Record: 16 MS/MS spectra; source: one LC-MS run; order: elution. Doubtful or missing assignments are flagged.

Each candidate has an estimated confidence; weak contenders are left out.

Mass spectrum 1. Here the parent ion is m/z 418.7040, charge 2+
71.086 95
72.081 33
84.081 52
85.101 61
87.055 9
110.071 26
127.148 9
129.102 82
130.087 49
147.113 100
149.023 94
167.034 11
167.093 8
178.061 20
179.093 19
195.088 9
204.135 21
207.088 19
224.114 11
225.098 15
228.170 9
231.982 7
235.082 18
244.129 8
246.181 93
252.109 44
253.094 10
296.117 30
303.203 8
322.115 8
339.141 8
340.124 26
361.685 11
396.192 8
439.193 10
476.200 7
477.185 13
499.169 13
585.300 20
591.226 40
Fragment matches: V immonium 72.081 | K-NH3 immonium 84.081 | a1 87.055 | H immonium 110.071 | y1-H2O 129.102 | y1-NH3 130.087 | y1 147.113 | internal-HS-H2O 207.088 | a2 224.114 | internal-HS 225.098 | y2-H2O 228.170 | y2 246.181 | b2 252.109 | internal-HD 253.094 | b5++ 296.117 | internal-SHD-H2O 322.115 | b3 339.141 | internal-SHD 340.124 | y6++ 361.685 | internal-SHDV 439.193 | b4 476.200 | internal-HSHD 477.185 | y5 585.300 | b5 591.226
Candidates, best first:
1. [Carbamidomethyl]-GHSHDVK | 0.80
2. GH[Carbamidomethyl]SHDVK | 0.10
Localization is not certain.

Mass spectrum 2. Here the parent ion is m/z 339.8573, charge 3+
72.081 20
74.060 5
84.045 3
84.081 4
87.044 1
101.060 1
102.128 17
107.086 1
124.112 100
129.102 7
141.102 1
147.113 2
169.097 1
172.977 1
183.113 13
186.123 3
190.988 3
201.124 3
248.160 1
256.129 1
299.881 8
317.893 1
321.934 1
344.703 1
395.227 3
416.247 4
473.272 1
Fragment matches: V immonium 72.081 | y1++ 74.060 | E-H2O immonium 84.045 | K-NH3 immonium 84.081 | y1-H2O 129.102 | y1 147.113 | a2 201.124 | y2 248.160 | y6++ 344.703 | y7++ 395.227 | y4 416.247
Candidates, best first:
1. EVTSK[Carbamidomethyl]PATK | 0.70

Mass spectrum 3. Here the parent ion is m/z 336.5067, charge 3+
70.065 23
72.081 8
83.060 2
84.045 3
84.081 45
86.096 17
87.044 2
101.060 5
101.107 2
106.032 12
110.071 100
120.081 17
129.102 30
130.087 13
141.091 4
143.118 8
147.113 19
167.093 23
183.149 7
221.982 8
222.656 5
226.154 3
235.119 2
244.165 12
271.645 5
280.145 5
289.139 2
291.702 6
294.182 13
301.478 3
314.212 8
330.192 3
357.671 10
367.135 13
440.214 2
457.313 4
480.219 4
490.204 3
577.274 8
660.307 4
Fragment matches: P immonium 70.065 | K-NH3 immonium 84.081 | L/I immonium 86.096 | K immonium 101.107 | H immonium 110.071 | F immonium 120.081 | y1-H2O 129.102 | y1-NH3 130.087 | y1 147.113 | b2 235.119 | b4++ 271.645 | y2 294.182 | b3-H2O 330.192 | b6++ 357.671 | internal-H[Carbamidomethyl]GD 367.135 | internal-IH[Carbamidomethyl]GD 480.219 | internal-PIH[Carbamidomethyl]GD 577.274 | y5 660.307
Candidates, best first:
1. HPIH[Carbamidomethyl]GDFK | 0.70
2. HPIHGD[Carbamidomethyl]FK | 0.05
Localization is not certain.

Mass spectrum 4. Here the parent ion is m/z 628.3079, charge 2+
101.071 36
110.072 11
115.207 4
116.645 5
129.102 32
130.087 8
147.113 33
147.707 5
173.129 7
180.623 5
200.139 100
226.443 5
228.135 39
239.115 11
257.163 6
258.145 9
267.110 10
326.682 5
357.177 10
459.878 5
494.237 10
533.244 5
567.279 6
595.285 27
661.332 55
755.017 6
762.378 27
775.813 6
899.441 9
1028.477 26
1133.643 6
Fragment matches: a1 101.071 | H immonium 110.072 | y1-H2O 129.102 | y1-NH3 130.087 | y1 147.113 | a2 200.139 | b2 228.135 | internal-HT 239.115 | y2-H2O 257.163 | y2-NH3 258.145 | internal-EH 267.110 | b3 357.177 | b4 494.237 | b5 595.285 | y6 661.332 | y7 762.378 | y8 899.441 | y9 1028.477
Candidates, best first:
1. [Carbamidomethyl]-AVEHTPMSAQK | 0.70

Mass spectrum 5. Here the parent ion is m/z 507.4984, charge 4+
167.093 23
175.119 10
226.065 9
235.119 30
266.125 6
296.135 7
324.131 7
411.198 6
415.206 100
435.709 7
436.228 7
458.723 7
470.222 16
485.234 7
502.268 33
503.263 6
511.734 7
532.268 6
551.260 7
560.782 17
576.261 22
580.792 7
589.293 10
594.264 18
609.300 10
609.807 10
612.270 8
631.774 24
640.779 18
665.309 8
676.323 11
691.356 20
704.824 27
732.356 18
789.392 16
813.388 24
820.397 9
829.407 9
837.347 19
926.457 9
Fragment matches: y1 175.119 | y4-NH3 485.234 | y4 502.268 | b10++ 551.260 | y9++ 560.782 | y5 589.293 | b6-H2O 594.264 | y10++ 609.300 | b6 612.270 | y6 676.323 | y7 813.388 | y8 926.457
Candidates, best first:
1. TAHQSSPTPH[Carbamidomethyl]IHSSPTER | 0.55

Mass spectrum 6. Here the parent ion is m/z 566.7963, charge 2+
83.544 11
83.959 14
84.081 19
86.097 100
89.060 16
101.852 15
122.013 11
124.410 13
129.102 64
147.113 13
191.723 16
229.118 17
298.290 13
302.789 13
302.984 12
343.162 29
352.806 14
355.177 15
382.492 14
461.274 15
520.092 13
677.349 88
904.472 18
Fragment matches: K-NH3 immonium 84.081 | L/I immonium 86.097 | y1-H2O 129.102 | y1 147.113 | b2 229.118 | b3 343.162 | y3 461.274 | y5 677.349 | y7 904.472
Candidates, best first:
1. LDNLSEK[Carbamidomethyl]EK | 0.25
2. IDNLSEK[Carbamidomethyl]EK | 0.25
3. LDNLSEKE[Carbamidomethyl]K | 0.20

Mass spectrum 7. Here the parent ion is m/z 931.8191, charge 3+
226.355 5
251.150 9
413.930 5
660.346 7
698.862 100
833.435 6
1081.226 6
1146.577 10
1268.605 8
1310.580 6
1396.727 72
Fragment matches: y12++ 698.862 | y12 1396.727
Candidates, best first:
1. LIASGALDNLN[Deamidated]LNSPDSFETIFSILK | 0.20
2. LIASGALDN[Deamidated]LNLNSPDSFETIFSILK | 0.20
3. LIASGALDNLNLN[Deamidated]SPDSFETIFSILK | 0.10

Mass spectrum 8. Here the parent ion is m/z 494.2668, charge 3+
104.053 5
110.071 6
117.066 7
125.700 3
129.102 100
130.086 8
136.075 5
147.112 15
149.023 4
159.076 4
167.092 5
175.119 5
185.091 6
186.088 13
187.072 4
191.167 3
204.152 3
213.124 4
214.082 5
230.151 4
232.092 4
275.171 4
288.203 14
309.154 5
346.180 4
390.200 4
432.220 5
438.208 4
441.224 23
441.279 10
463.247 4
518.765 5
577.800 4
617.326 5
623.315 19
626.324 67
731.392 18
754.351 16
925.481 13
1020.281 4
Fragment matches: H immonium 110.071 | y1 175.119 | b2-NH3 213.124 | b2 230.151 | y2 288.203 | y7++ 463.247 | y8-NH3++ 518.765 | y9++ 577.800 | y10-H2O++ 617.326 | y10++ 626.324 | y6 731.392 | y7 925.481
Candidates, best first:
1. TKPTQH[Carbamidomethyl]SVQELR | 0.75

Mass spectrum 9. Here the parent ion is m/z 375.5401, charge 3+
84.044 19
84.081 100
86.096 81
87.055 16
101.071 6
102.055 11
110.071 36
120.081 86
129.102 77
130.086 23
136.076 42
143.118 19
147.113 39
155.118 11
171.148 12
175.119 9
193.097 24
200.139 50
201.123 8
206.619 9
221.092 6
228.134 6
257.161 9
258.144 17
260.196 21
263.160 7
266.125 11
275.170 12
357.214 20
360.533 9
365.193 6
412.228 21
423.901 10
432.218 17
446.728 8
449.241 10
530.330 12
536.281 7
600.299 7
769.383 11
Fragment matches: E-H2O immonium 84.044 | K-NH3 immonium 84.081 | L/I immonium 86.096 | a1 87.055 | Q immonium 101.071 | E immonium 102.055 | H immonium 110.071 | y1-H2O 129.102 | y1-NH3 130.086 | y1 147.113 | a2 200.139 | y3++ 206.619 | b2 228.134 | y2-H2O 257.161 | y2-NH3 258.144 | y4++ 263.160 | y2 275.170 | internal-LKD 357.214 | y3 412.228 | y7++ 449.241 | b5 600.299 | y6 769.383
Candidates, best first:
1. [Carbamidomethyl]-GLKDELHQK | 0.60

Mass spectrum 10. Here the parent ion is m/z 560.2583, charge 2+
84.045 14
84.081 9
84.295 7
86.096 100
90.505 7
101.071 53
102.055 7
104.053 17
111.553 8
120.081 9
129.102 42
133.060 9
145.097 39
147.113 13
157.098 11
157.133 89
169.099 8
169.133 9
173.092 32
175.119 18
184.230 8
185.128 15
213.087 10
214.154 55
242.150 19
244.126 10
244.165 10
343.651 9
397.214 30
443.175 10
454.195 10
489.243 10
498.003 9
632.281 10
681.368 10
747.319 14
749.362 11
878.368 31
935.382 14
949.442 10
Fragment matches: Q-NH3 immonium 84.045 | K-NH3 immonium 84.081 | L/I immonium 86.096 | Q immonium 101.071 | M immonium 104.053 | y1-H2O 129.102 | y1 147.113 | a2 157.133 | b2 185.128 | a3 214.154 | b3 242.150 | y6 747.319 | y7 878.368 | y8 935.382
Candidates, best first:
1. ALGMDQGNE[Carbamidomethyl]K | 0.20
2. ALGMD[Carbamidomethyl]QGNEK | 0.15
Localization is not certain.

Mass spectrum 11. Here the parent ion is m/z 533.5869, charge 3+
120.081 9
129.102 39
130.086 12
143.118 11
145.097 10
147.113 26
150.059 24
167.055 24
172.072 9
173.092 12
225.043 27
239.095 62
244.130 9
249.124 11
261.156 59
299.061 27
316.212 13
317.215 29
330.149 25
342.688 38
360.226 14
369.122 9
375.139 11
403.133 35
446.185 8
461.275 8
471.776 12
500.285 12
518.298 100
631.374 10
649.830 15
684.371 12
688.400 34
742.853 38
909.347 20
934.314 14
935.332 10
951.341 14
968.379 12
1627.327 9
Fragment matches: y1-H2O 129.102 | y1-NH3 130.086 | y1 147.113 | b2 172.072 | y2-NH3 244.130 | y2 261.156 | y3 360.226 | y4 461.275 | y5-H2O 500.285 | y5 518.298 | y6 631.374 | y12++ 649.830 | y7 688.400 | y14++ 742.853 | b9-NH3 951.341 | b9 968.379
Candidates, best first:
1. NGEEH[Carbamidomethyl]SAEGLGTVNK | 0.45
2. NGEEHSAE[Carbamidomethyl]GLGTVNK | 0.10
3. NGEE[Carbamidomethyl]HSAEGLGTVNK | 0.10
Localization is not certain.

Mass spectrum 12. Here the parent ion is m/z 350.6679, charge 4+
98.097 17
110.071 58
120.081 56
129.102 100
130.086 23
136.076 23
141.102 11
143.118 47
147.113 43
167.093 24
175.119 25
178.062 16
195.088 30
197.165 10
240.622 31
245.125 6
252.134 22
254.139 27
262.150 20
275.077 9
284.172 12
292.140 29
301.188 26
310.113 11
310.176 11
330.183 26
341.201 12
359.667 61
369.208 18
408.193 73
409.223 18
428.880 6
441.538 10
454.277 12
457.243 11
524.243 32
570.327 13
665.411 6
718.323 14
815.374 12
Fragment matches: H immonium 110.071 | F immonium 120.081 | y1 175.119 | y2-NH3 245.125 | y2 262.150 | b3 310.113 | y5++ 359.667 | y6++ 408.193 | y3 409.223 | y10+++ 428.880 | y4 524.243 | y5 718.323 | y6 815.374
Candidates, best first:
1. DGHFKPH[Carbamidomethyl]DFSR | 0.75

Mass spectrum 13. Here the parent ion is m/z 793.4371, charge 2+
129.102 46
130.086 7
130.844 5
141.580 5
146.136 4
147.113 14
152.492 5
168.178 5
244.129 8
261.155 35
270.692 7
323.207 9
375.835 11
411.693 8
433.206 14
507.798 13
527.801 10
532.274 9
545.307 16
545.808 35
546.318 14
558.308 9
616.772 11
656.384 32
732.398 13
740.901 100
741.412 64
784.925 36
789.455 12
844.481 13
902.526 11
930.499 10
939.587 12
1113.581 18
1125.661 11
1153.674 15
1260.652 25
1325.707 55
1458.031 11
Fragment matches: y1-H2O 129.102 | y1-NH3 130.086 | y1 147.113 | y2-NH3 244.129 | y2 261.155 | y4 433.206 | b9++ 527.801 | y5 532.274 | y10++ 558.308 | b5 656.384 | y7 732.398 | precursor-NH3++ 784.925 | y9 930.499 | b10 1153.674 | b12 1325.707
Candidates, best first:
1. RLSNK[Carbamidomethyl]PTISVGDNK | 0.25
2. [Carbamidomethyl]-RLSNKPTISVGDNK | 0.10
Localization is not certain.

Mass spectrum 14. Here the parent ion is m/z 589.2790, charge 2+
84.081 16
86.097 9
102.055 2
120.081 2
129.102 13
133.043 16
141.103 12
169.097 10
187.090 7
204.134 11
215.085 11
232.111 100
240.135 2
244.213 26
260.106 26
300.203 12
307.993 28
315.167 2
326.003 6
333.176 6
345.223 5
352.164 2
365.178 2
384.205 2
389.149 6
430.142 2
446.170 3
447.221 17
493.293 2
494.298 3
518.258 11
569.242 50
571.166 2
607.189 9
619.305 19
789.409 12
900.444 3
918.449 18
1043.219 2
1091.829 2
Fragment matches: K-NH3 immonium 84.081 | L/I immonium 86.097 | E immonium 102.055 | y1-H2O 129.102 | a1 133.043 | a2 232.111 | b2 260.106 | y2-H2O 315.167 | y2 333.176 | b3 389.149 | b4 446.170 | y3 447.221 | y4 518.258 | y5 619.305 | y7 789.409 | y8-H2O 900.444 | y8 918.449
Candidates, best first:
1. C[Carbamidomethyl]VEGITANE[Carbamidomethyl]K | 0.55
2. C[Carbamidomethyl]VEGITANEK[Carbamidomethyl] | 0.20
Localization is not certain.

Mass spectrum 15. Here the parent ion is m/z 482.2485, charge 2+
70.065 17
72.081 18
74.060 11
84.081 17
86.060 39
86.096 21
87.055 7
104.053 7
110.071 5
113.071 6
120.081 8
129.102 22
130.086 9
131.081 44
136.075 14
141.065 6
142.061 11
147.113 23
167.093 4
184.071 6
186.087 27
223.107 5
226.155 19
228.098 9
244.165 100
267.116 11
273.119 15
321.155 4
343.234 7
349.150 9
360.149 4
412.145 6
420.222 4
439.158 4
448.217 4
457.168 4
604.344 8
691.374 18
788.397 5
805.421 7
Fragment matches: P immonium 70.065 | V immonium 72.081 | T immonium 74.060 | K-NH3 immonium 84.081 | N immonium 87.055 | F immonium 120.081 | y1-H2O 129.102 | y1-NH3 130.086 | a1 131.081 | y1 147.113 | y2-H2O 226.155 | y2 244.165 | b2 273.119 | y3 343.234 | internal-SGGF 349.150 | b3 360.149 | b5-NH3 457.168 | y6 604.344 | y7 691.374 | y8-NH3 788.397 | y8 805.421
Candidates, best first:
1. [Carbamidomethyl]-TNSGGFVPK | 0.90
Mods: carbamidomethylation on the N-terminus; Intensity explained: 66%

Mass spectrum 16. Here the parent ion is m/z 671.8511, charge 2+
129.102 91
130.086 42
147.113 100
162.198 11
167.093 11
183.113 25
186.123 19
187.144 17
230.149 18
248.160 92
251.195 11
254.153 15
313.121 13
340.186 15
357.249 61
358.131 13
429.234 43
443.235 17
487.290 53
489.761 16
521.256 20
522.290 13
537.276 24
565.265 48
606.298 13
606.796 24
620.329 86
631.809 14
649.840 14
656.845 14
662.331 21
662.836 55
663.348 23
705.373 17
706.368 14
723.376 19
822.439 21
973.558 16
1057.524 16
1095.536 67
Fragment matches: y1-H2O 129.102 | y1-NH3 130.086 | y1 147.113 | a1 167.093 | y2-H2O 230.149 | y2 248.160 | y5 521.256 | b4 537.276 | b5-H2O 606.298 | y6 620.329 | precursor-H2O++ 662.836 | b6-H2O 705.373 | b6 723.376 | b7 822.439 | b10 1095.536
Candidates, best first:
1. [Carbamidomethyl]-HQTLSVVGTDTK | 0.20
2. H[Carbamidomethyl]QTLSVVGTDTK | 0.15
Localization is not certain.

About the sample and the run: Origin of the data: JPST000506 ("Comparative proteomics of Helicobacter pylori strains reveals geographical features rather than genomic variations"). Experimental condition: organism: Helicobacter pylori. The protease here was trypsin.